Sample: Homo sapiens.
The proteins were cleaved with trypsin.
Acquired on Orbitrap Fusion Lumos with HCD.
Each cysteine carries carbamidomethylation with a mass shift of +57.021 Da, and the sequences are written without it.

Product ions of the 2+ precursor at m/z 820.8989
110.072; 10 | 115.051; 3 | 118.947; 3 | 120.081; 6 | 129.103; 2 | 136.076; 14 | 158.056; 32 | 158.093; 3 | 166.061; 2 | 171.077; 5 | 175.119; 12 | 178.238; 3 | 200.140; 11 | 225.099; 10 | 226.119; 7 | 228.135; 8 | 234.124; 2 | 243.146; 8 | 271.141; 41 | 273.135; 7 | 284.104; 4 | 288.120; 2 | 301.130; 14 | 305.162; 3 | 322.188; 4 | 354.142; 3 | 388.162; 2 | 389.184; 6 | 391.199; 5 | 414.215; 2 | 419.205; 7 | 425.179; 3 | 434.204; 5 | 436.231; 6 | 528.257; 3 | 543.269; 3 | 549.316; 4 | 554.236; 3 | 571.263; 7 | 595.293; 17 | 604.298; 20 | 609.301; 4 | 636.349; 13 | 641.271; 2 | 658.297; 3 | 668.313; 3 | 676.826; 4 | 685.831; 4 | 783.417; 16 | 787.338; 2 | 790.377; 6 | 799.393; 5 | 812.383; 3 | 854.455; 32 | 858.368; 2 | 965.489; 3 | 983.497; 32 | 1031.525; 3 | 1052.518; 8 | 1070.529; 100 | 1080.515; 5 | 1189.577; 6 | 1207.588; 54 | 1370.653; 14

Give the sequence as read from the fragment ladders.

The neutral mass of the precursor (m/z 820.8989, 2+) is 1639.783 Da.

Stepping through the y ions from the C-terminus, beginning from water plus a proton (19.018):
y1 175.119: +156.101 = R
y2 322.188: +147.069 = F
y3 436.231: +114.043 = N
y4 549.316: +113.085 = L/I
y5 636.349: +87.033 = S
y6 783.417: +147.068 = F
y7 854.455: +71.038 = A
y8 983.497: +129.042 = E
y9 1070.529: +87.032 = S
y10 1207.588: +137.059 = H
y11 1370.653: +163.065 = Y
MH+ - last y ion: 270.14 = a gap that could be N + R

From the N-terminus, the b series, with one proton (1.007) as its origin:
b1 158.056: +157.049 = N with the terminal +43.01
b2 271.141: +113.085 = L/I
b3 434.204: +163.063 = Y
b4 571.263: +137.059 = H
b5 658.297: +87.034 = S
b6 787.338: +129.041 = E

The match is [Carbamyl]-NLYHSEAFSINFR (calculated mass 1639.774 Da). Caveat: nothing in these steps tells L from I.

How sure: 0.90
Ion assignments: 110.072 -> immonium H; 120.081 -> immonium F; 136.076 -> immonium Y; 158.056 -> b(1); 158.093 -> y(1)-NH3; 175.119 -> y(1); 200.140 -> int. IN-CO; 225.099 -> int. HS; 228.135 -> int. IN; 243.146 -> a(2); 271.141 -> b(2); 273.135 -> int. YH-CO; 288.120 -> int. SEA; 301.130 -> int. YH; 305.162 -> y(2)-NH3; 322.188 -> y(2); 354.142 -> int. HSE; 388.162 -> int. YHS; 414.215 -> int. LYH; 419.205 -> y(3)-NH3; 425.179 -> int. HSEA; 434.204 -> b(3); 436.231 -> y(3); 543.269 -> a(4); 549.316 -> y(4); 554.236 -> b(4)-NH3; 571.263 -> b(4); 595.293 -> y(10)-H2O^2; 604.298 -> y(10)^2; 636.349 -> y(5); 641.271 -> b(5)-NH3; 658.297 -> b(5); 676.826 -> y(11)-H2O^2; 685.831 -> y(11)^2; 783.417 -> y(6); 787.338 -> b(6); 812.383 -> precursor-NH3^2; 854.455 -> y(7); 965.489 -> y(8)-H2O; 983.497 -> y(8); 1052.518 -> y(9)-H2O; 1070.529 -> y(9); 1189.577 -> y(10)-H2O; 1207.588 -> y(10); 1370.653 -> y(11)